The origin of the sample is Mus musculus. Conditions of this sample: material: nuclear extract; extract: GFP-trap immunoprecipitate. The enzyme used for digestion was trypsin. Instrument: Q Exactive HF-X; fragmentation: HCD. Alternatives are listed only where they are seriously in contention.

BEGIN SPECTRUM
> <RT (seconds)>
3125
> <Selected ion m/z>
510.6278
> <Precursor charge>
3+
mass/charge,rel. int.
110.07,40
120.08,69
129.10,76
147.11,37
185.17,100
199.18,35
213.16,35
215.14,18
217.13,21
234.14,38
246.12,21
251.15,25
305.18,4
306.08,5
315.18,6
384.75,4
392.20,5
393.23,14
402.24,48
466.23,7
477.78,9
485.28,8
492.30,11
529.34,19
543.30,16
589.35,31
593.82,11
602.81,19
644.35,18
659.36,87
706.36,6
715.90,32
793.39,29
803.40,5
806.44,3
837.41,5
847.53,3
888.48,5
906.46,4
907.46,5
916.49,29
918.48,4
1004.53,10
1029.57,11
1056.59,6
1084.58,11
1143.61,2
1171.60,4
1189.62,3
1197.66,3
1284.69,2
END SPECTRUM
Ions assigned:
| m/z | ion |
|---|---|
| 120.08 | imm F |
| 129.10 | y1-H2O |
| 147.11 | y1 |
| 185.17 | a2 |
| 213.16 | b2 |
| 234.14 | y2 |
| 305.18 | y3 |
| 402.24 | y4 |
| 659.36 | y11 2+ |
| 715.90 | y12 2+ |
Top hit: VLLQRIEFEPASK, confident
Modifications: none | Chemical formula: C70H116N18O20 | Theoretical neutral mass: 1528.8613 Da | Measured neutral mass: 1528.862 Da | Order not fixed by the main ion series: L3-E9